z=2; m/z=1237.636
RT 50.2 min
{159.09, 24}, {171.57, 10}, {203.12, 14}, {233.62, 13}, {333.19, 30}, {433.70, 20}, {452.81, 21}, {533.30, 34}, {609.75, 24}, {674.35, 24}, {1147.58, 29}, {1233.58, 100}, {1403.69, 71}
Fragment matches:
333.19  y2 +WK
533.30  y4 +TV
1233.58  y11
1403.69  y13 +AV
674.35  b6
159.09  imm(W)
Potential peptides:
#1 VSWSLTGNLLAVSDGNNNVTVWK (60%)
#2 anything else (40%)
Measured neutral mass: 2473.257 Da

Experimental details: In terms of species, the sample is from Arabidopsis thaliana. Digested with trypsin.